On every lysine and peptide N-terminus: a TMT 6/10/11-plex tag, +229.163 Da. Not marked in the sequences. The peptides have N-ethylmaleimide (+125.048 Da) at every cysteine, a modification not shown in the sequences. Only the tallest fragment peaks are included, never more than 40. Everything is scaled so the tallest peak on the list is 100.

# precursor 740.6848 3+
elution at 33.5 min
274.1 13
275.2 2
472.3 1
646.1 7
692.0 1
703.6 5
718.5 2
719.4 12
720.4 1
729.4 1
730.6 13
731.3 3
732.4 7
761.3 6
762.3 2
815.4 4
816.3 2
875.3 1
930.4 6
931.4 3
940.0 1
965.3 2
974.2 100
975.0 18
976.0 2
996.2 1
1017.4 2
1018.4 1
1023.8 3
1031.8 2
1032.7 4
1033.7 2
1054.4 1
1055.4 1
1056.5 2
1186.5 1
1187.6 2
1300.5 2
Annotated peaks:
| m/z | ion |
|---|---|
| 274.1 | y(2) |
| 761.3 | y(6) |
| 646.1 | y(9)^2 |
| 703.6 | y(10)^2 |
| 815.4 | b(4) |
| 930.4 | b(5) |
| 730.6 | b(8)^2 |
| 974.2 | b(12)^2 |
| 1023.8 | b(13)^2 |
| 762.3 | y(6) isotope |
| 816.3 | b(4) isotope |
| 931.4 | b(5) isotope |
Interpretation: IECDDKGDGSCDVR
How sure: high
Calculated monoisotopic mass: 2219.0240 Da
Cleavages seen: 5 of 13
Precursor neutral mass: 2219.033 Da
Order not fixed by the main ion series: I1-D4, K6-D8, G9-D12

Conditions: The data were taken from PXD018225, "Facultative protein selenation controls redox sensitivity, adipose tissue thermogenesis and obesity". Derived from Mus musculus. The peptides come from proteins digested with trypsin. Instrument = LTQ Orbitrap Velos; fragmentation = CID. The fragment scans are low resolution (about ±0.5 m/z).